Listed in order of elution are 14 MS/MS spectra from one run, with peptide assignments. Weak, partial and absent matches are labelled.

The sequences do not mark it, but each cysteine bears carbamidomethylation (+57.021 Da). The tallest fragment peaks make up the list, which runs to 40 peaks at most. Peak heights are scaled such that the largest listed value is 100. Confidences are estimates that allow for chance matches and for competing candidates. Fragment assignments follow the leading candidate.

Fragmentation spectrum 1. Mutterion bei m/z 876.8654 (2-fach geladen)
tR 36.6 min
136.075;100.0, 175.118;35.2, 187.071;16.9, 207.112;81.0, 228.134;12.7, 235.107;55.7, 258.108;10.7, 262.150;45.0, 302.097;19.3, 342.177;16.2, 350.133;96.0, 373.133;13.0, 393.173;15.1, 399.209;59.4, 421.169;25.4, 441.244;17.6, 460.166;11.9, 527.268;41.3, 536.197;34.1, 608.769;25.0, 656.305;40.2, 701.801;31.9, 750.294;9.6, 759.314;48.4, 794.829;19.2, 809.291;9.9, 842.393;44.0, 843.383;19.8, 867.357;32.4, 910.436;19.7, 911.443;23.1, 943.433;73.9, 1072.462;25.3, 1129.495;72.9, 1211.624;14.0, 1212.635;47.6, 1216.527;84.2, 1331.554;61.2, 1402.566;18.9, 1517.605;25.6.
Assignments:
mz,ion
136.075,imm(Y)
175.118,y1
187.071,AD internal
207.112,a2
235.107,b2
258.108,EQ internal
262.150,y2
302.097,DAD internal
350.133,b3
373.133,ADAD internal
393.173,a4
399.209,y3
421.169,b4
527.268,y4
536.197,b5
608.769,y10^2+
656.305,y5
701.801,y12^2+
759.314,y13^2+
794.829,y14^2+
809.291,b8
842.393,y6
867.357,parent-H2O^2+
943.433,y7
1129.495,y9
1216.527,y10
1331.554,y11
1517.605,y13
Putative peptide: YADADSGETWEQHSR as its M+1 isotope - 99%

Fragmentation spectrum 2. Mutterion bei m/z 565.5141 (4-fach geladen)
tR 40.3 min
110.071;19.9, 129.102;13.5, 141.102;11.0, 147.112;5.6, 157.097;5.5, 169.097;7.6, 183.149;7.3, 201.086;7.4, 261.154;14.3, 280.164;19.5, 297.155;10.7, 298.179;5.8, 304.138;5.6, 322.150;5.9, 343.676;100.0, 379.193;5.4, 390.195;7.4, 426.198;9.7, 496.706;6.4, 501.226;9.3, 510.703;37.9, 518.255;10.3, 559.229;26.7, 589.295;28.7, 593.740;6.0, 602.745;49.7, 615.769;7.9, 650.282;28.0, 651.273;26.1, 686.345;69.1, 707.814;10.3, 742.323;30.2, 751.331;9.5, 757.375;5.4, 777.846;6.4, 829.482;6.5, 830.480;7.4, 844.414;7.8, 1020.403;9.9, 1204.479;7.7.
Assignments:
mz,ion
110.071,imm(H)
129.102,y1-H2O
141.102,AP-CO internal
147.112,y1
157.097,a2
169.097,AP internal
261.154,y2
297.155,PAQ internal
304.138,b3-H2O
322.150,b3
343.676,y6^2+
379.193,y7^2+
390.195,y3
426.198,PAQE internal
501.226,b14^3+
518.255,y4
589.295,y5
593.740,b11-H2O^2+
602.745,b11^2+
651.273,b12^2+
686.345,y6
707.814,b13^2+
742.323,b14-H2O^2+
751.331,b14^2+
757.375,y7
777.846,b15-H2O^2+
844.414,y8
1204.479,b11
Putative peptide: SPHSDDELHGEPLSAPAQENK as its M+1 isotope - 99%

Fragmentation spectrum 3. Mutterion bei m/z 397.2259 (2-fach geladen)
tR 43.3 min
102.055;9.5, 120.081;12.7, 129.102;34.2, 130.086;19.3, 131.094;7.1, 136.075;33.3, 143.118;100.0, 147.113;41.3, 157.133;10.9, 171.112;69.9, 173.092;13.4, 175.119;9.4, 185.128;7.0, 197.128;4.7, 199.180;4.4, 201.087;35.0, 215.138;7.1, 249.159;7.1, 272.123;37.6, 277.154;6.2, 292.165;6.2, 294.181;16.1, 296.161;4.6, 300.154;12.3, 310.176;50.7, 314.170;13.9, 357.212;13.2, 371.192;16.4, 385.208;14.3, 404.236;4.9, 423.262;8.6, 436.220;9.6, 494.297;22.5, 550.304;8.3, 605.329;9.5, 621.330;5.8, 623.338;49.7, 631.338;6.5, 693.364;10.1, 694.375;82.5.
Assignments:
mz,ion
102.055,imm(E)
129.102,y1-H2O
130.086,y1-NH3
136.075,imm(Y)
143.118,a2
147.113,y1
157.133,AI-CO internal
171.112,b2
173.092,AE-CO internal
185.128,AI internal
201.087,AE internal
249.159,IY-CO internal
272.123,AEA internal
277.154,IY internal
292.165,y2-H2O
296.161,EAI-H2O internal
300.154,b3
310.176,y2
314.170,EAI internal
371.192,b4
385.208,AEAI internal
423.262,y3
494.297,y4
605.329,y5-H2O
623.338,y5
694.375,y6
Putative peptide: VAEAIYK - 99%

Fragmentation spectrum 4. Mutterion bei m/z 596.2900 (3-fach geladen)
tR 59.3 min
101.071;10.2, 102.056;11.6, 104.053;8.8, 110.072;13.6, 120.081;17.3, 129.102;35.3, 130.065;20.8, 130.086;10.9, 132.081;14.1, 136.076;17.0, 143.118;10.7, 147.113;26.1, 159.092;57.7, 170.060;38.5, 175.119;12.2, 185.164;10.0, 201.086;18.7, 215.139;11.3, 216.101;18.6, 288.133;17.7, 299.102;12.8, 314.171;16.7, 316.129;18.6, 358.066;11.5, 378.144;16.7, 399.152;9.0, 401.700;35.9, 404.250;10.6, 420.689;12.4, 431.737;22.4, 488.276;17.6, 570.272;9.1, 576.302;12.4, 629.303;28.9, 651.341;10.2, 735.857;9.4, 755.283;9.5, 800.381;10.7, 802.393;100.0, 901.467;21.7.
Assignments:
mz,ion
102.056,imm(E)
104.053,imm(M)
110.072,imm(H)
129.102,y1-H2O
130.086,y1-NH3
147.113,y1
159.092,imm(W)
201.086,EA internal
288.133,a2
316.129,b2
399.152,PEGD internal
401.700,y8^2+
404.250,y4
576.302,y6
800.381,y15^2+
802.393,y8
901.467,y9
Putative peptide: WEATM[Oxidation]HLVPEGDASVK as its M+1 isotope - 85% or WEATMH[Oxidation]LVPEGDASVK as its M+1 isotope - 5%

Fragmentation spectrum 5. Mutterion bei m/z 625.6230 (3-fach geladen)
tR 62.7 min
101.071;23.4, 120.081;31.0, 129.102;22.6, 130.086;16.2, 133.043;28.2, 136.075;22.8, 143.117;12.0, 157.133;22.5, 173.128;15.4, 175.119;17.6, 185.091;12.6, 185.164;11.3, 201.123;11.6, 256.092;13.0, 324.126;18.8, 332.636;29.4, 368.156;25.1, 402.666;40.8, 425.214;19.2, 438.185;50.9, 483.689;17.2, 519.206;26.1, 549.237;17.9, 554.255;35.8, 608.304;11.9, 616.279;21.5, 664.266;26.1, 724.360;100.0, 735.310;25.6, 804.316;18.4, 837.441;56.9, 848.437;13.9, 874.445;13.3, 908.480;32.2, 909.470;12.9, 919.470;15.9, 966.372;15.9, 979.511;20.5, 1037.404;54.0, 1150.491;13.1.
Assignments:
mz,ion
101.071,imm(Q)
133.043,imm(C(cam))
136.075,imm(Y)
175.119,y1
324.126,b3
332.636,b6^2+
368.156,b7^2+
425.214,y3
483.689,b9^2+
519.206,b10^2+
549.237,b5
554.255,y4
616.279,b12-H2O^2+
664.266,b6
724.360,y6
735.310,b7
837.441,y7
908.480,y8
966.372,b9
979.511,y9
1037.404,b10
1150.491,b11
Putative peptide: HADPQDACAAIVAESYR as its M+1 isotope - 99%

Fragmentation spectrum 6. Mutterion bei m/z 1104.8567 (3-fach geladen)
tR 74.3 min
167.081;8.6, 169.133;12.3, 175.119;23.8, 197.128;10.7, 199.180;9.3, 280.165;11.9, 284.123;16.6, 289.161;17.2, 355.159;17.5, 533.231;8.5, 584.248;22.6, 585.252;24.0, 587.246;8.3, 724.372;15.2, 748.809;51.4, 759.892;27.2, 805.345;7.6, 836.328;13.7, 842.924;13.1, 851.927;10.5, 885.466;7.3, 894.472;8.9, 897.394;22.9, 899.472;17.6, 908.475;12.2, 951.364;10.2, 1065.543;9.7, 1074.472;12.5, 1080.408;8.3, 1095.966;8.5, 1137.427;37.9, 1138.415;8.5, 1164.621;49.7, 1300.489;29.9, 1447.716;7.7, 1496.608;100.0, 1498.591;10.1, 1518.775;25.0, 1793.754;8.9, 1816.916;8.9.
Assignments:
mz,ion
169.133,b3-H2O^2+
175.119,y1
197.128,VP internal
199.180,a2
284.123,PAD internal
289.161,y2
355.159,PADA internal
533.231,y4
724.372,b13^2+
748.809,y13^2+
759.892,b14^2+
805.345,y14^2+
836.328,y7
842.924,b16-H2O^2+
851.927,b16^2+
897.394,y16^2+
899.472,b17-H2O^2+
908.475,b17^2+
951.364,y8
1065.543,b9
1074.472,y20^2+
1080.408,y9
1137.427,y10
1164.621,b10
1300.489,y11
1496.608,y13
1518.775,b14
Putative peptide: LIKDVHETEVPADAPSLPVYGEDSTDEDNR as its M+1 isotope - 90%

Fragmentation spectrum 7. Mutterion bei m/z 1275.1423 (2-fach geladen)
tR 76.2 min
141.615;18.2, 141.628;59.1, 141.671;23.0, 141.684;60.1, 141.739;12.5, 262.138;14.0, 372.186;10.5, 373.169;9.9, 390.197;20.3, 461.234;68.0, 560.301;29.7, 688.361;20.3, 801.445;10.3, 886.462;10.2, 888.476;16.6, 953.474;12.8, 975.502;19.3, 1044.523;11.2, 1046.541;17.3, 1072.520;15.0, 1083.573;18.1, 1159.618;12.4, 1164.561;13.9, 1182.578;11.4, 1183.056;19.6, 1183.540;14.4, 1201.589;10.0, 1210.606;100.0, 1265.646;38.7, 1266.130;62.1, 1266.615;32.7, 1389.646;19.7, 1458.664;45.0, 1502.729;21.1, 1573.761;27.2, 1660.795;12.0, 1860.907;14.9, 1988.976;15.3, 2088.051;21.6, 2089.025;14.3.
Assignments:
mz,ion
262.138,y2
372.186,y3-H2O
373.169,y3-NH3
390.197,y3
461.234,y4
560.301,y5
688.361,y6
801.445,y7
886.462,b8
888.476,y8
953.474,y18^2+
975.502,y9
1044.523,b20^2+
1046.541,y10
1072.520,b10
1159.618,y11
1182.578,y22^2+
1201.589,b23^2+
1265.646,parent-H2O^2+
1266.130,parent-NH3^2+
1389.646,b13
1502.729,b14
1573.761,b15
1660.795,b16
1860.907,b18
1988.976,b19
2088.051,b20
Putative peptide: IASLEESRGETSELASSLQVAQDK as its M+1 isotope - 99%

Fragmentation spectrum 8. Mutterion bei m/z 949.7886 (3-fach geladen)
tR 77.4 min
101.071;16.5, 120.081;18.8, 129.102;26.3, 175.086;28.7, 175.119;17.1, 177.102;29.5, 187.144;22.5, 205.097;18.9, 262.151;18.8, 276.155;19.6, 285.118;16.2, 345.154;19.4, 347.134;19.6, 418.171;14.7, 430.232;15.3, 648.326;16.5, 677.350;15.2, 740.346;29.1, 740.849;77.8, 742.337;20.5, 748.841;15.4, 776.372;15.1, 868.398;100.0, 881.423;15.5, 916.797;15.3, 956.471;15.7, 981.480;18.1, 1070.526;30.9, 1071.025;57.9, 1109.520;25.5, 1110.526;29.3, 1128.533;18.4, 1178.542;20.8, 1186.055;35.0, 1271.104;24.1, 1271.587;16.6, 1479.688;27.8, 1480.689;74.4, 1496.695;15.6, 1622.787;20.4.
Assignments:
mz,ion
120.081,imm(F)
129.102,y1-H2O
177.102,a2
205.097,b2
276.155,y2
345.154,b4-H2O
648.326,y11^2+
742.337,y6
956.471,y8
1070.526,y18^2+
1071.025,y18^2+ 13C
1178.542,b21^2+
1622.787,y14
Putative peptide: GFTGIDDPYEKPETPEITIHDVDEK as its M+2 isotope - 90%

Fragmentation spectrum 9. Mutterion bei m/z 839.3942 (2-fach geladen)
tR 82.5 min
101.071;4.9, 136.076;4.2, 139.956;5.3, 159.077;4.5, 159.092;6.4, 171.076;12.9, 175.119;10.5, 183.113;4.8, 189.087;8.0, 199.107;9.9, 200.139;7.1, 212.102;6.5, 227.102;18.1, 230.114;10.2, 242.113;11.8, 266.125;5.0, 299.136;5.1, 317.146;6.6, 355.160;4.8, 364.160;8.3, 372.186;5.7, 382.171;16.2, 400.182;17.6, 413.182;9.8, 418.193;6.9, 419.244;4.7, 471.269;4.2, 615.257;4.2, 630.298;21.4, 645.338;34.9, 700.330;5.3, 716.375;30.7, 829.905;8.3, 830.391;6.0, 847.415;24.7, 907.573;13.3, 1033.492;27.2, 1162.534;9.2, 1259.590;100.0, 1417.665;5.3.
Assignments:
mz,ion
159.077,GT internal
159.092,imm(W)
171.076,b2-H2O
175.119,y1
189.087,b2
199.107,TP internal
212.102,TAG-H2O internal
227.102,PE internal
230.114,TAG internal
242.113,b3-H2O
299.136,b4-H2O
317.146,b4
400.182,b5-H2O
413.182,PEW internal
418.193,b5
419.244,y3
615.257,PEWMA internal
630.298,y10^2+
645.338,y5
700.330,y12-H2O^2+
716.375,y6
847.415,y7
1033.492,y8
1162.534,y9
1259.590,y10
1417.665,y12
Putative peptide: STAGTPEWMAPEMLR as its M+1 isotope - 99%

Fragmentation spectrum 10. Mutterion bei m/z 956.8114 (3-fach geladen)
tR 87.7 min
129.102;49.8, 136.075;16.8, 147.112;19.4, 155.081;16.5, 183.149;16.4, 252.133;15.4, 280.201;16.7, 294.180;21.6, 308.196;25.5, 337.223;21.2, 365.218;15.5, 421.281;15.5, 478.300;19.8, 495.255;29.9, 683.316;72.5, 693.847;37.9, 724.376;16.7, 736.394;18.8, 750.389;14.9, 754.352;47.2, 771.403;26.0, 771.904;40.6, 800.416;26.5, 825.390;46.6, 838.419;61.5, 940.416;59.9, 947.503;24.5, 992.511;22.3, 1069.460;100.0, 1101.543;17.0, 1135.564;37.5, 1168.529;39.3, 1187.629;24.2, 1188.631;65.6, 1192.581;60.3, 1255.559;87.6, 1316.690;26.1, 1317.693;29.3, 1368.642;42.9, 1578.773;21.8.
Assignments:
mz,ion
129.102,y1-H2O
136.075,imm(Y)
147.112,y1
155.081,GP internal
252.133,GPP internal
294.180,y2
308.196,PPI internal
365.218,LGPP internal
421.281,PPIL internal
495.255,y4
683.316,y6
693.847,b13^2+
750.389,b14^2+
754.352,y7
825.390,y8
838.419,y16^2+
940.416,y9
1069.460,y10
1135.564,b10
1168.529,y11
1192.581,b11
1255.559,y12
1368.642,y13
1578.773,y15
Putative peptide: VKVDYDNSTLGPPILSVEDAAGMNSFK as its M+1 isotope - 99%

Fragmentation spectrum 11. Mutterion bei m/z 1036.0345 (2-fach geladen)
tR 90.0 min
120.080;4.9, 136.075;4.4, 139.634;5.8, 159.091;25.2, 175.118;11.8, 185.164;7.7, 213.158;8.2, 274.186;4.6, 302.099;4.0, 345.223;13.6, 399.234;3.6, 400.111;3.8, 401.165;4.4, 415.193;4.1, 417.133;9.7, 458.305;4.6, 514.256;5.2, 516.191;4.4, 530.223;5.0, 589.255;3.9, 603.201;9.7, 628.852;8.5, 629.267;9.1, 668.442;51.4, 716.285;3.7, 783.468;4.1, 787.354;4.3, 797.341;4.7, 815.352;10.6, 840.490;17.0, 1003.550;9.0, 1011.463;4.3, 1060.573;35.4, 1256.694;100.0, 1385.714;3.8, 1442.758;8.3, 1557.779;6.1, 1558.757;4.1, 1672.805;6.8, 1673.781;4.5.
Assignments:
mz,ion
136.075,imm(Y)
159.091,imm(W)
175.118,y1
185.164,a2
213.158,b2
274.186,y2
302.099,DGE internal
345.223,y3
399.234,b3
415.193,LWD internal
458.305,y4
530.223,LWDD internal
589.255,PVGYGD internal
628.852,y12^2+
668.442,y6
783.468,y7
787.354,a7
797.341,b7-H2O
815.352,b7
840.490,y8
1003.550,y9
1011.463,b9
1060.573,y10
1256.694,y12
1442.758,y14
1557.779,y15
1672.805,y16
Putative peptide: VLWDDGEPVGYGDPLIAVR - 90%

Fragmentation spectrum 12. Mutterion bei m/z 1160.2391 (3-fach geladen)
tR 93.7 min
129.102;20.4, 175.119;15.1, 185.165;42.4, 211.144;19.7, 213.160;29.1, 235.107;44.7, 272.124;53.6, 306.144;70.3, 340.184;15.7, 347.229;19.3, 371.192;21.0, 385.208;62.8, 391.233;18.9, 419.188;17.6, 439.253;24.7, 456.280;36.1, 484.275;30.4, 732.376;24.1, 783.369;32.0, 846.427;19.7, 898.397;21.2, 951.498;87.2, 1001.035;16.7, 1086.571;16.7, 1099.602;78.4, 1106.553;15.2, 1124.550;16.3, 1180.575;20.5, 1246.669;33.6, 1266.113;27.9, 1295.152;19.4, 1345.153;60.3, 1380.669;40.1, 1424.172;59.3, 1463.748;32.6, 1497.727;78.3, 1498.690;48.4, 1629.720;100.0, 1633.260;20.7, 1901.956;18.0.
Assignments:
mz,ion
129.102,y1-H2O
185.165,a2
213.160,b2
235.107,FS internal
272.124,VDG internal
306.144,FSA internal
347.229,y3
371.192,VDGV internal
385.208,b4
456.280,a5
484.275,b5
846.427,b9
1099.602,y10
1106.553,y19^2+
1246.669,y11
1266.113,y22^2+
1345.153,y24^2+
1380.669,y25^2+
1424.172,y26^2+
1497.727,y27^2+
1633.260,y30^2+
Putative peptide: IVDGVFSAGTGDFTESDIYEKFPAELNLDTVK as its M+1 isotope - 90%

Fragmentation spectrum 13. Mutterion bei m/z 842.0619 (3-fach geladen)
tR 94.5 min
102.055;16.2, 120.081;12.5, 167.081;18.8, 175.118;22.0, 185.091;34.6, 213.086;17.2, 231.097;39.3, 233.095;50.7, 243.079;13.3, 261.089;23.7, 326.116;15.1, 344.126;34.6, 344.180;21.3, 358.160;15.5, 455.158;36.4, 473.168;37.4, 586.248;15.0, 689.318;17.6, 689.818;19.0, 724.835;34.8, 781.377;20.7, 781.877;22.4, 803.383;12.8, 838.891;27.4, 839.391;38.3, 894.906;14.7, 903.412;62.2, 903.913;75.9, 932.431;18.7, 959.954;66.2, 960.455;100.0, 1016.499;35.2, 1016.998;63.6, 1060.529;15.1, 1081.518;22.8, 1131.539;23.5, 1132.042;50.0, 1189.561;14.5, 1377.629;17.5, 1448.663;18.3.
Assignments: none
Putative peptide: unassigned

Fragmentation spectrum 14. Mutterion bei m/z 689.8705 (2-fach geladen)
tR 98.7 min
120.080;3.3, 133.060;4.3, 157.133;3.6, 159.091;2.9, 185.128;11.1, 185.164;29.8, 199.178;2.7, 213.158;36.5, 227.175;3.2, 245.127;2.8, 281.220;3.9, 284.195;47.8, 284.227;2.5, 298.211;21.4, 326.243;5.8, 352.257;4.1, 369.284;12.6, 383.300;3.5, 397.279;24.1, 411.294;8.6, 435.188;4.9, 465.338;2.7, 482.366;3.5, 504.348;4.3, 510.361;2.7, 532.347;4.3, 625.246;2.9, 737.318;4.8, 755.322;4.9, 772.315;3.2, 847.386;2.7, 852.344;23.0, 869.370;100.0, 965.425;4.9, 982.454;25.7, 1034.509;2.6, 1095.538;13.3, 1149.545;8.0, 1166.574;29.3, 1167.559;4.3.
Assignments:
mz,ion
120.080,imm(F)
133.060,y1
157.133,LA-CO internal
185.128,LA internal
185.164,a2
199.178,LL-CO internal
213.158,b2
227.175,LL internal
245.127,PF internal
284.195,b3
298.211,LAL internal
369.284,a4
397.279,b4
411.294,LALL internal
482.366,a5
510.361,b5
625.246,y5
737.318,PFLNNE[Cation:Na] internal
772.315,y6
852.344,y7-NH3
869.370,y7
965.425,y8-NH3
982.454,y8
1095.538,y9
1149.545,y10-NH3
1166.574,y10
Putative peptide: VLALLPFLNNEN, carrying a sodium ion in place of a proton (+21.982 Da) at an undetermined site - 90%

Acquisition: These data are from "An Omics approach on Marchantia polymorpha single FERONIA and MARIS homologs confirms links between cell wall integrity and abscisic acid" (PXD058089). The sample material stems from Marchantia polymorpha. Conditions of this sample: run type: fraction series; material: thallus with rhizoids; pooled conditions: Tak-1, Tak-2, Mpfer-1, Mpmri-1; extract: strong cation exchange fractionation; fraction: SCX fraction 7. Digested with trypsin. Run on Q Exactive Plus, fragmented with HCD.